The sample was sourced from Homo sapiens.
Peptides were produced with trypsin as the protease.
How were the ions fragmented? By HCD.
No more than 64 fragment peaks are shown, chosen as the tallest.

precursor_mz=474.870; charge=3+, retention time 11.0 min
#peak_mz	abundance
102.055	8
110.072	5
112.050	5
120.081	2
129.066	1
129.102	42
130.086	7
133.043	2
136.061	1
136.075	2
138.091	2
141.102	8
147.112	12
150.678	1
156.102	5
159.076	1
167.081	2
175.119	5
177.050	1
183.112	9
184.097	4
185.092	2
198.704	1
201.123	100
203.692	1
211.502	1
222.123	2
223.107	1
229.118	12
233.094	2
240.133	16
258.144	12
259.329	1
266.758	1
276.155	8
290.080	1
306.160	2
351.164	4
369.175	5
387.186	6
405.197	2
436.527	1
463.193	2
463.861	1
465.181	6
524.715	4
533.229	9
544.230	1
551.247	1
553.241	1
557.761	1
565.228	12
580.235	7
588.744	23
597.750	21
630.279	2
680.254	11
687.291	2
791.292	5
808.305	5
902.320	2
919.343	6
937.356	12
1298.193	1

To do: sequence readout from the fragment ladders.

Neutral mass 1421.588 Da (precursor m/z 474.870, 3+).

y series | from C-terminus | start H2O + H+ (19.018):
y1 147.112: +128.094 = K
y2 276.155: +129.043 = E
y3 405.197: +129.042 = E
y4 565.228: +160.031 = C(+57.02)
y5 680.254: +115.026 = a mass that would fit D
y6 808.305: +128.051 = Q
y7 937.356: +129.051 = E
How far from the last y ion to MH+? 485.24 = a gap that this step does not resolve

From these steps alone: [485.24]EQ[115.026]C[Carbamidomethyl]EEK.

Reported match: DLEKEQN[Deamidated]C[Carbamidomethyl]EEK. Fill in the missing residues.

Gap 485.24 -> DLEK (485.249)
Gap 115.026 -> N[Deamidated] (115.027)
The peptide's calculated mass is 1421.598 Da.

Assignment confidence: strong, 90%
Peak identities:
* 102.06 = imm. E
* 129.10 = y1-H2O
* 130.09 = y1-NH3
* 133.04 = imm. C(cam)
* 147.11 = y1
* 201.12 = a2
* 229.12 = b2
* 258.14 = y2-H2O
* 276.16 = y2
* 290.08 = int C[Carbamidomethyl]E
* 387.19 = y3-H2O
* 405.20 = y3
* 436.53 = y10+++
* 524.72 = y8-NH3++
* 533.23 = y8++
* 565.23 = y4
* 588.74 = y9-H2O++
* 597.75 = y9++
* 680.25 = y5
* 791.29 = y6-NH3
* 808.31 = y6
* 919.34 = y7-H2O
* 937.36 = y7